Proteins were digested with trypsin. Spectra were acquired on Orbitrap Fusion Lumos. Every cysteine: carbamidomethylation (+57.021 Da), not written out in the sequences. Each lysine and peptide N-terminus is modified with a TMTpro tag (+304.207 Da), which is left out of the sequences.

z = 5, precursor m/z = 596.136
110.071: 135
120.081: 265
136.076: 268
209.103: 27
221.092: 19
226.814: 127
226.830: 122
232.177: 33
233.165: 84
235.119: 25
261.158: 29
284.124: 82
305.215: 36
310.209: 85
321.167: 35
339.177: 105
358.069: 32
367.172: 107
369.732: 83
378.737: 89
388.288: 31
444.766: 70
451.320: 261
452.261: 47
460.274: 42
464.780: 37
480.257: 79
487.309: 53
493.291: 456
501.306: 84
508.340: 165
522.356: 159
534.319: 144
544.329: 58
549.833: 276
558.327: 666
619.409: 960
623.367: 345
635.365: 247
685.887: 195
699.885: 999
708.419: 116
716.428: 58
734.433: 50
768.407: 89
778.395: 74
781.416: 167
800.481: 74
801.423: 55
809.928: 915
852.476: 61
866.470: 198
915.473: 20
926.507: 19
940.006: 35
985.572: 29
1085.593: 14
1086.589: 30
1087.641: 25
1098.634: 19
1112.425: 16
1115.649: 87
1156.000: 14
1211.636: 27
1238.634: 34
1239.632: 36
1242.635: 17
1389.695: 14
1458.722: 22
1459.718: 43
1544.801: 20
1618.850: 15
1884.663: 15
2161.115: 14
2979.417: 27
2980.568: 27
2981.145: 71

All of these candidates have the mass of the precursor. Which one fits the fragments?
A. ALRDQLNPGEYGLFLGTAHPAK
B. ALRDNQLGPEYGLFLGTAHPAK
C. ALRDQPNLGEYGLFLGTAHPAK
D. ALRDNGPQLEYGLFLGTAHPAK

A

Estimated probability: 99%
Identified fragments: y1 (451.320) | y2 (522.356) | y3 (619.409) | y3(2+) (310.209) | y4(2+) (378.737) | y6(2+) (464.780) | y7 (985.572) | y7(2+) (493.291) | y8(2+) (549.833) | y9(2+) (623.367) | y11(2+) (708.419) | b5(2+) (444.766) | b6(2+) (501.306) | b7 (1115.649) | b7(2+) (558.327) | b9(2+) (635.365) | b10(2+) (699.885) | b11(2+) (781.416) | b12 (1618.850) | b12(2+) (809.928) | b13(2+) (866.470) | b14(2+) (940.006) | b11-NH3 (1544.801) | b12-NH3(2+) (801.423) | internal-AH (209.103) | internal-YG (221.092) | internal-LF-CO (233.165) | internal-HP (235.119) | internal-LF (261.158) | internal-PGE (284.124) | internal-GTAH (367.172) | imm H (110.071) | imm F (120.081) | imm Y (136.076) | whole tag (305.215)